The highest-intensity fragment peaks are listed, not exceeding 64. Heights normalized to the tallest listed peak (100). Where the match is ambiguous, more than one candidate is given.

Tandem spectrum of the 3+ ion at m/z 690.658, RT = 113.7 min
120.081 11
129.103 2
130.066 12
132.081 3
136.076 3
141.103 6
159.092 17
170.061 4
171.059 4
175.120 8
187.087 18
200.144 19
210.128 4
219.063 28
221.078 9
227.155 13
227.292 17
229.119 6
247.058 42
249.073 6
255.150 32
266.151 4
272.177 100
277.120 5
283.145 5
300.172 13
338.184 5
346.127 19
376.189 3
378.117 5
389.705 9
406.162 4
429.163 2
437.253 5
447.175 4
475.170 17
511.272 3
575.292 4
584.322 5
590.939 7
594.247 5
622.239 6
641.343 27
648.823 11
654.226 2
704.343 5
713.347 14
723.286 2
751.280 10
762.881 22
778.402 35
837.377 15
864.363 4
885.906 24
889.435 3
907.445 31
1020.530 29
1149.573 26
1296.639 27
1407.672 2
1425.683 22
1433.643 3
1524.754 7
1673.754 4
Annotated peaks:
175.120  y1
338.184  y2
437.253  y3
584.322  y4
641.343  y5
778.402  y6
389.705  y6^2+
907.445  y7
1020.530  y8
1149.573  y9
575.292  y9^2+
1296.639  y10
648.823  y10^2+
1425.683  y11
713.347  y11^2+
1524.754  y12
762.881  y12^2+
1673.754  y13
837.377  y13^2+
885.906  y14^2+
590.939  y14^3+
300.172  b2
889.435  y7-H2O
1407.672  y11-H2O
704.343  y11-H2O^2+
272.177  a2
219.063  int PC[Methylthio]-CO
221.078  int C[Methylthio]V-CO
229.119  int VE
247.058  int PC[Methylthio]
249.073  int C[Methylthio]V
277.120  int EF
346.127  int PC[Methylthio]V
376.189  int VEF
378.117  int C[Methylthio]VE
406.162  int EFE
475.170  int PC[Methylthio]VE
622.239  int PC[Methylthio]VEF
751.280  int PC[Methylthio]VEFE
120.081  immonium F
136.076  immonium Y
159.092  immonium W
Shortlist:
1. WIPC[Methylthio]VEFELEHGFVYR	confident, 99%
Mods: methylthio (MMTS) blocking on C4
Elemental formula: C98H136N22O24S2
Theoretical neutral mass: 2068.9539 Da
Neutral mass: 2068.952 Da

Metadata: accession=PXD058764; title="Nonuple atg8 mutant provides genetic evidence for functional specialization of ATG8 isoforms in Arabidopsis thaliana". Species: Arabidopsis thaliana. Sample details: strain: Col-0; material: seedlings, 7-day-old; extract: streptavidin pull-down of biotinylated proteins, on-bead trypsin digest. For digestion, trypsin was used. Fragmentation: HCD; instrument: Orbitrap Exploris 480.